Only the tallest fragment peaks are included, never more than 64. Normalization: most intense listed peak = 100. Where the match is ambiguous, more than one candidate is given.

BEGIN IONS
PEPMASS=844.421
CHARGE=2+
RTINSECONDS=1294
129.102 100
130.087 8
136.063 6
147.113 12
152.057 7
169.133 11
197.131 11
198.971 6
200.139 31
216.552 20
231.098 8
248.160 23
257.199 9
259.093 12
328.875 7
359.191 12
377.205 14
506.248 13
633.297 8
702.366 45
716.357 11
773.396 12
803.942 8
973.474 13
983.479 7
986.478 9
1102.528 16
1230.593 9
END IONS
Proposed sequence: EEAKKEEAAPVEETK (0.99)
Elemental formula: C71H118N18O29
Intensity explained: 75%
Bonds covered: 9 of 14
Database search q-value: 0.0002
Observed mass: 1686.827 Da
Fragment annotation:
y1-H2O 129.102
y1-NH3 130.087
y1 147.113
internal AK 200.139
a2 231.098
y2 248.160
internal KK 257.199
b2 259.093
y3-H2O 359.191
y3 377.205
y4 506.248
y6 702.366
y7 773.396
y9 973.474
b9 986.478
y10 1102.528

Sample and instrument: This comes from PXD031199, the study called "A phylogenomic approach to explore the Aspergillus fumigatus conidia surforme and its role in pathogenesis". Sample conditions: material: conidial surface peptides (trypsin shaving); medium: potato dextrose agar. Proteins were digested with trypsin. The data come from Q Exactive HF.